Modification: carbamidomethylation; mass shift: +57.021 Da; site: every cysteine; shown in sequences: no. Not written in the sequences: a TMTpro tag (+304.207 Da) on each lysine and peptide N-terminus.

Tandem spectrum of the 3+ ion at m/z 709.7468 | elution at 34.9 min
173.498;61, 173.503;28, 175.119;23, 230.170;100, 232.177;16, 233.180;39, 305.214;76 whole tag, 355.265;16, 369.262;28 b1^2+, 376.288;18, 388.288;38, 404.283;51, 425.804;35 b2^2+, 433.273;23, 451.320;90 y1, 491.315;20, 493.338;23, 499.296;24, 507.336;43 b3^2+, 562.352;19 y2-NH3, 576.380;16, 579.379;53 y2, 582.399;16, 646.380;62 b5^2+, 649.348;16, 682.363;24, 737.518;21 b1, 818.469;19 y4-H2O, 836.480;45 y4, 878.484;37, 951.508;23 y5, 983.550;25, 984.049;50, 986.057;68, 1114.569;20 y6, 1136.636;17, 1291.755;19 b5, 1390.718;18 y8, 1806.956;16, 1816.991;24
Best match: KLYYDQEQK
Estimated confidence: 99%
Other possibilities: none found
Modified residues: only the fixed ones; Mass error: -0.4 ppm; Bonds covered: 7 of 8; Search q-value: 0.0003

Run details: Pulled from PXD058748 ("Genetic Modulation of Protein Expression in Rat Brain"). The material is from Rattus norvegicus. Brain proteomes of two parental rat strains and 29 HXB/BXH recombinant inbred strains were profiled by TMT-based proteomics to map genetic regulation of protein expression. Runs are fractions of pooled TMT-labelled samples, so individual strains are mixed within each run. Recorded for this sample: material: whole brain. Cleavage enzyme: trypsin. Acquired on Orbitrap Fusion with HCD.